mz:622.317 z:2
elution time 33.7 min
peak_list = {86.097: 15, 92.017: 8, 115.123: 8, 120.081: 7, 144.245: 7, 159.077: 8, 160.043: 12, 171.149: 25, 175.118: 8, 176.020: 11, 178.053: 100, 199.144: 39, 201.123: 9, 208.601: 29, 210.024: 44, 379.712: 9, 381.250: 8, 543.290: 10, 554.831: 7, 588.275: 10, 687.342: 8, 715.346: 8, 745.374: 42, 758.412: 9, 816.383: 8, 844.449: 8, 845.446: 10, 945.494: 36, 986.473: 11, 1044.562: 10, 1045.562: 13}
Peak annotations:
ion	m/z
y1	175.118
y5	588.275
y6	687.342
y7	816.383
y10²⁺	543.290
b2	159.077
imm L/I	86.097
Hits: {"SAVGIEVPNSDR": "90%"}
Mods: none
Formula: C51H86N16O20
Share of listed intensity explained: 12%
Source protein: DNA segregation ATPase FtsK/SpoIIIE (RAM_32265, A0A9R0P236)
Taxon: Amycolatopsis mediterranei
Precursor neutral mass: 1242.619 Da
Order taken from the database: S1-A2, V3-I5, P8-D11

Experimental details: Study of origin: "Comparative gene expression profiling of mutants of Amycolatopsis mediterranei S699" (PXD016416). Material from Amycolatopsis mediterranei S699 was analysed. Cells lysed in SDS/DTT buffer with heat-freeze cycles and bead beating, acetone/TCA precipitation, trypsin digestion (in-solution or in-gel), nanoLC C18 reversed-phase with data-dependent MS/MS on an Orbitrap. Recorded for this sample: material: cells. Cleaved with trypsin. Instrument = Q Exactive.